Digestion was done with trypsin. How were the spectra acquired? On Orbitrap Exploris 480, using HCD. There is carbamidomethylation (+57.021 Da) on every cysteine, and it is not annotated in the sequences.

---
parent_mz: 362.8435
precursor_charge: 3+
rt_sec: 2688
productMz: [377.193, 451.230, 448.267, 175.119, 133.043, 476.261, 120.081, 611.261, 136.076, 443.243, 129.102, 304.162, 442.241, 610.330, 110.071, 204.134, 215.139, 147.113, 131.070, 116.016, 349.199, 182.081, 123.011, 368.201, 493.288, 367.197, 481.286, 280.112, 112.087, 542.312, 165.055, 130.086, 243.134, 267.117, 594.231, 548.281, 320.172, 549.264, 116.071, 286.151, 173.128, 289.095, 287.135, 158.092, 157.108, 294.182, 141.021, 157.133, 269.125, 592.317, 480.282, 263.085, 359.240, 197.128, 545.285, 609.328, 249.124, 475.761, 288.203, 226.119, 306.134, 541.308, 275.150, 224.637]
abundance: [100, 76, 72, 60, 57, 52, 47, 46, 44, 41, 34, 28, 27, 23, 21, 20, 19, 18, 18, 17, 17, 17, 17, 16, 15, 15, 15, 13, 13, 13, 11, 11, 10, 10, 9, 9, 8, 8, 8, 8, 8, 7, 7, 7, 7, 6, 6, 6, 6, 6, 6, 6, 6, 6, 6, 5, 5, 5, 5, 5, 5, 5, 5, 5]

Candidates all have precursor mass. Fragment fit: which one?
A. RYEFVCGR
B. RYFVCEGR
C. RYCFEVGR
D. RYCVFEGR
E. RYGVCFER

E.

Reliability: secure, 99%
Labelled peaks:
- 112.087: immonium R-NH3
- 120.081: immonium F
- 133.043: immonium C(cam)
- 136.076: immonium Y
- 157.108: y1-H2O
- 158.092: y1-NH3
- 175.119: y1
- 226.119: y3²⁺
- 286.151: y2-H2O
- 287.135: y2-NH3
- 304.162: y2
- 306.134: y4²⁺
- 320.172: b2
- 349.199: a3
- 377.193: b3
- 448.267: a4
- 451.230: y3
- 476.261: b4
- 594.231: y4-NH3
- 611.261: y4